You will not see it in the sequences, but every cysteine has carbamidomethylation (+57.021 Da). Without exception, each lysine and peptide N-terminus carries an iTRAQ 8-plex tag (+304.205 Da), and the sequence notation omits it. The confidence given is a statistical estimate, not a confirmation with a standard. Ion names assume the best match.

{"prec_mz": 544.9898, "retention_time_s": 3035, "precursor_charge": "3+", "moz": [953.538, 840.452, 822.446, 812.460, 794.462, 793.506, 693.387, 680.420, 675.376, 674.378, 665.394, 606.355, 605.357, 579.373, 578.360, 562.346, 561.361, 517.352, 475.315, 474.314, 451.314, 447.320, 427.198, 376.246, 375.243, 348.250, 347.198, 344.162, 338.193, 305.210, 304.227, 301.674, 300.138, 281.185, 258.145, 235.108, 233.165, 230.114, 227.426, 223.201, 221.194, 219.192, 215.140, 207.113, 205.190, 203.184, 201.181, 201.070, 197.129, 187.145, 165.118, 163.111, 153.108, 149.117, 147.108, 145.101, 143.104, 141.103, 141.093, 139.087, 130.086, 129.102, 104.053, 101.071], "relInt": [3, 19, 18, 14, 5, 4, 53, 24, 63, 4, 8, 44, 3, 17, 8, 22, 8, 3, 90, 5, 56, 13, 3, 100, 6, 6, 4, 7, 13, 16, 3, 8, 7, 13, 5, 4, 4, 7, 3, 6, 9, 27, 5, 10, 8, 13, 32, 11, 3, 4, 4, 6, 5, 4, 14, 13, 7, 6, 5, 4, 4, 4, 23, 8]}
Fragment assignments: 451.314 y1, 579.373 y2, 680.420 y3, 793.506 y4, 376.246 b1, 475.315 b2, 606.355 b3, 693.387 b4, 840.452 b5, 953.538 b6, 561.361 y2-H2O, 562.346 y2-NH3, 675.376 b4-H2O, 822.446 b5-H2O, 348.250 a1, 447.320 a2, 578.360 a3, 665.394 a4, 812.460 a5, 187.145 int. LT-CO, 197.129 int. LT-H2O, 207.113 int. SF-CO, 215.140 int. LT, 230.114 int. TQ, 235.108 int. SF, 101.071 imm Q, 104.053 imm M, 305.210 intact tag
ID: AVMSFLTQK (0.99)
Molecular formula: C60[13C]14H125N17[15N]2O19S
Calculated monoisotopic mass: 1631.9530 Da
Error: -3.3 ppm
Share of listed intensity explained: 70%
Measured neutral mass: 1631.948 Da

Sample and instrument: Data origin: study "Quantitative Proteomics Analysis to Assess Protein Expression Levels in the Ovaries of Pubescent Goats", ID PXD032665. Species of origin: Capra hircus. Sample conditions: strain: Anhui white goat; material: ovary; itraq mix: prepubertal and pubertal ovaries. Digest: trypsin. Which instrument? Q Exactive HF.